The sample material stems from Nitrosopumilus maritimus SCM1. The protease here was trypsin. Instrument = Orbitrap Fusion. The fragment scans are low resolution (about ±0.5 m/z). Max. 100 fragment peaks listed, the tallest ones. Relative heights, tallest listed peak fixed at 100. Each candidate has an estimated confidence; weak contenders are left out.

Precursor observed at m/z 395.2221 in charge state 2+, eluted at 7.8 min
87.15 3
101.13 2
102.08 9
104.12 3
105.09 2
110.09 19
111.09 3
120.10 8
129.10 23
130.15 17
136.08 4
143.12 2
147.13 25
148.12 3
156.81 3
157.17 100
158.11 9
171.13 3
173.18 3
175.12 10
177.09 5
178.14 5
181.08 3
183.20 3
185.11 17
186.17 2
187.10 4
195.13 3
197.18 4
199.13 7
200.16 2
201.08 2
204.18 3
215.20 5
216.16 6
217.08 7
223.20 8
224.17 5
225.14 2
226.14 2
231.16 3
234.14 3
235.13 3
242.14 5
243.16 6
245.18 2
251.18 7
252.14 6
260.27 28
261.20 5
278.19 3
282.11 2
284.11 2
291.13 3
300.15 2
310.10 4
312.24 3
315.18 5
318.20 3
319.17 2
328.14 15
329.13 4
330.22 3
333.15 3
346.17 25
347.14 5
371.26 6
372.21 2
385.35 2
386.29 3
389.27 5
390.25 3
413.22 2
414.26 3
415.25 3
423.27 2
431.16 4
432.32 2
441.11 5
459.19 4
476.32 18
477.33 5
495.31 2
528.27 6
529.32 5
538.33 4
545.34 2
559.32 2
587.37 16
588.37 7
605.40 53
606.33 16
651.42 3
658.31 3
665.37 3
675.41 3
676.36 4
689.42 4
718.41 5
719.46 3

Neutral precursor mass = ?
Take the m/z, subtract 1.00728, multiply what remains by 2, and you get 788.430 Da.

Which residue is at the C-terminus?
K, that is, lysine.

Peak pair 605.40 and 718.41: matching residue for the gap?
Spacing 113.01 -> leucine or isoleucine (L/I), residue mass 113.08.

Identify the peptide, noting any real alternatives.
AIESEIK (secure)

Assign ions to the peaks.
y1 (147.13), y2 (260.27), y3 (389.27), y4 (476.32), y5 (605.40), y6 (718.41), b2 (185.11), y1-18 (129.10), y3-18 (371.26), y5-18 (587.37), a2 (157.17), y4 13C (477.33), y5 13C (606.33), y6 13C (719.46)